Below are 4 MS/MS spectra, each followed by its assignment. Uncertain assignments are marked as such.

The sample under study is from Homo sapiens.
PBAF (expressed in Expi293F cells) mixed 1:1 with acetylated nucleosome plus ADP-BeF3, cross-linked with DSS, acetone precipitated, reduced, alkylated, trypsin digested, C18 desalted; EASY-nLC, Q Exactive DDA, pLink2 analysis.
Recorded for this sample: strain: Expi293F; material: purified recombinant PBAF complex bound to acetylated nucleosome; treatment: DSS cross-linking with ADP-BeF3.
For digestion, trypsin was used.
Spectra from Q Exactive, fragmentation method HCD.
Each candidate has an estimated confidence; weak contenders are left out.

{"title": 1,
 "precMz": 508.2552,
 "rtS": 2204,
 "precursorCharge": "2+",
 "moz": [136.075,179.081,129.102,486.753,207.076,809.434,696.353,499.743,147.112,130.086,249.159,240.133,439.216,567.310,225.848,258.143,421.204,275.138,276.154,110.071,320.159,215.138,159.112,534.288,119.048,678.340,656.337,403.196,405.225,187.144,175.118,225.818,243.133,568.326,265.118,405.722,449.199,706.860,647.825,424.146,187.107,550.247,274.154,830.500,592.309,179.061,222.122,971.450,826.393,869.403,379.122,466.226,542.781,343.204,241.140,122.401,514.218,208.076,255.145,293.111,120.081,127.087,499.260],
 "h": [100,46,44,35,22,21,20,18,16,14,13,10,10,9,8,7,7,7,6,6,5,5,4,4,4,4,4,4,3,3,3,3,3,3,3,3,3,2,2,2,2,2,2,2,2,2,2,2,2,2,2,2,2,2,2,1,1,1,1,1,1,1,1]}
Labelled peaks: 147.112 -> y1 +K, 276.154 -> y2 +E, 439.216 -> y3 +Y, 567.310 -> y4 +K, 696.353 -> y5 +E, 809.434 -> y6 +L, 405.225 -> y6^2, 207.076 -> b1 +(carb)-Y, 320.159 -> b2 +L, 449.199 -> b3 +E, 869.403 -> b6 +KYE, 129.102 -> y1-H2O, 130.086 -> y1-NH3, 258.143 -> y2-H2O, 678.340 -> y5-H2O, 179.081 -> a1, 421.204 -> a3, 499.743 -> parent-NH3^2, 215.138 -> int LE-CO, 243.133 -> int LE, 265.118 -> int YE-CO, 293.111 -> int YE, 534.288 -> int LEKY, 550.247 -> int EKYE, 136.075 -> imm Y
Shortlist:
1. (carb)-YLEKYEK (0.90)
Theoretical neutral mass: 1014.5022 Da; Protein: AT-rich interactive domain-containing protein 2 (ARID2, Q68CP9)

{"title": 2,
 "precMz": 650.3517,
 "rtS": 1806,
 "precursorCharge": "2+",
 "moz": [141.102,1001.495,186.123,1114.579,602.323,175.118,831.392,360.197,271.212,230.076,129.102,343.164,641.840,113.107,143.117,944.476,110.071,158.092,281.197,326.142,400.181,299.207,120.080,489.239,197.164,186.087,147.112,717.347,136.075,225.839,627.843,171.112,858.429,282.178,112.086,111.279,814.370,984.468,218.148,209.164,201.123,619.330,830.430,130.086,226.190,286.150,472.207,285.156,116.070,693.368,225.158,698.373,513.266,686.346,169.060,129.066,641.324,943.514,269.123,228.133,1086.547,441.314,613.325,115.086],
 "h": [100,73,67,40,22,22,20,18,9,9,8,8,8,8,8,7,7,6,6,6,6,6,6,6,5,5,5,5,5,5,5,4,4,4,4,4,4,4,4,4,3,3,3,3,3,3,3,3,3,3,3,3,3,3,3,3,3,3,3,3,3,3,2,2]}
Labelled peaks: 175.118 -> y1 +R, 360.197 -> y3 +GQ, 489.239 -> y4 +E, 602.323 -> y5 +I, 717.347 -> y6 +D, 831.392 -> y7 +N, 944.476 -> y8 +I, 1001.495 -> y9 +G, 1114.579 -> y10 +L, 186.123 -> b1 +(cam)-K, 299.207 -> b2 +L, 698.373 -> b6, 158.092 -> y1-NH3, 286.150 -> y2-NH3, 814.370 -> y7-NH3, 984.468 -> y9-NH3, 281.197 -> b2-H2O, 282.178 -> b2-NH3, 271.212 -> a2, 641.840 -> parent-NH3^2, 143.117 -> int LG-CO, 171.112 -> int LG, 186.087 -> int GQ, 228.133 -> int IN, 230.076 -> int ND, 285.156 -> int GIN, 400.181 -> int GIND, 112.086 -> imm R-NH3
Shortlist:
1. (cam)-KLGINDIEGQR (0.65)
2. K(cam)LGINDIEGQR (0.25)
Protein: AT-rich interactive domain-containing protein 2 (ARID2, Q68CP9)

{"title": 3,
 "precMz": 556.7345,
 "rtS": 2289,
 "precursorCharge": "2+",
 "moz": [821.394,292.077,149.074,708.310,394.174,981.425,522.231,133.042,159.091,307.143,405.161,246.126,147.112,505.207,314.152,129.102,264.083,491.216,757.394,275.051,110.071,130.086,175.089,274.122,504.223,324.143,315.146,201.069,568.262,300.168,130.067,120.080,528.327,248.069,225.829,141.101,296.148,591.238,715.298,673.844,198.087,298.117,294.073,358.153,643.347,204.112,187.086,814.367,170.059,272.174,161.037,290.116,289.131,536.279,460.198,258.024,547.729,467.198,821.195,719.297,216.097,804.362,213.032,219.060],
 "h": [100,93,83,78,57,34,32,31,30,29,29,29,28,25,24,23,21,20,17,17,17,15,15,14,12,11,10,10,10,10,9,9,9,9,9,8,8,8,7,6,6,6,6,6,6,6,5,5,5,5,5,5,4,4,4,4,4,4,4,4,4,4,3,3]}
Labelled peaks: 147.112 -> y1 +K, 307.143 -> y2 +C(cam), 394.174 -> y3 +S, 522.231 -> y4 +Q, 708.310 -> y5 +W, 821.394 -> y6 +L, 981.425 -> y7 +C(cam), 491.216 -> y7^2, 292.077 -> b2 +MC(cam), 405.161 -> b3 +L, 591.238 -> b4 +W, 719.297 -> b5 +Q, 129.102 -> y1-H2O, 130.086 -> y1-NH3, 289.131 -> y2-H2O, 290.116 -> y2-NH3, 504.223 -> y4-H2O, 505.207 -> y4-NH3, 804.362 -> y6-NH3, 264.083 -> a2, 547.729 -> parent-H2O^2, 198.087 -> int QS-H2O, 216.097 -> int QS, 246.126 -> int C(cam)L-CO, 248.069 -> int SC(cam), 272.174 -> int LW-CO, 274.122 -> int C(cam)L, 300.168 -> int LW, 315.146 -> int WQ, 460.198 -> int C(cam)LW, 133.042 -> imm C(cam), 159.091 -> imm W
Shortlist:
1. MC(cam)LWQSC(cam)K (0.99)
Theoretical neutral mass: 1111.4613 Da; Protein: AT-rich interactive domain-containing protein 2 (ARID2, Q68CP9); Peptide ends: one end was not made by the enzyme

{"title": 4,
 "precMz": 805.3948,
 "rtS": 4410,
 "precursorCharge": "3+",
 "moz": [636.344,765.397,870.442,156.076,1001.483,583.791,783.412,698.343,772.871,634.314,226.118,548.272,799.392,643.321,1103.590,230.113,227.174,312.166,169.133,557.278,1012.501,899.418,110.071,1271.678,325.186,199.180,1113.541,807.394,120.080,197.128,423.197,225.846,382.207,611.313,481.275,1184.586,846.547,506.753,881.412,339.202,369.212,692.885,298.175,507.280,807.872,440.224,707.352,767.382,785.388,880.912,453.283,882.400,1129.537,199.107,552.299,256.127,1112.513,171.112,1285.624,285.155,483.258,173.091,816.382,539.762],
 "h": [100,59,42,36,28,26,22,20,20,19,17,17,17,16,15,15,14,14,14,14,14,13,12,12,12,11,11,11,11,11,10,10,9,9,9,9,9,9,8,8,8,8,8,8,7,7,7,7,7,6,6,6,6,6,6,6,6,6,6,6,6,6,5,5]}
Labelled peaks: 156.076 -> y1 +H, 312.166 -> y3 +GV, 440.224 -> y4 +Q, 636.344 -> y6 +PV, 783.412 -> y7 +F, 870.442 -> y8 +S, 1001.483 -> y9 +M, 1129.537 -> y10 +Q, 199.107 -> b2 +TP, 298.175 -> b3 +V, 369.212 -> b4 +A, 483.258 -> b5 +N, 611.313 -> b6 +Q, 698.343 -> b7 +S, 899.418 -> b9 +SN, 1012.501 -> b10 +L, 1113.541 -> b11 +T, 1184.586 -> b12 +A, 1285.624 -> b13 +T, 423.197 -> y4-NH3, 1112.513 -> y10-NH3, 881.412 -> b9-H2O, 882.400 -> b9-NH3, 171.112 -> a2, 799.392 -> parent-H2O^3, 169.133 -> int PV-CO, 173.091 -> int TA, 197.128 -> int PV, 230.113 -> int TQ, 285.155 -> int VAN, 325.186 -> int PVQ, 382.207 -> int PVAN, 481.275 -> int PVQGV, 110.071 -> imm H, 120.080 -> imm F
Shortlist:
1. TPVANQSSNLTATQMSFPVQGVH (0.98)
Theoretical neutral mass: 2413.1696 Da; Protein: AT-rich interactive domain-containing protein 2 (ARID2, Q68CP9); Peptide ends: one end was not made by the enzyme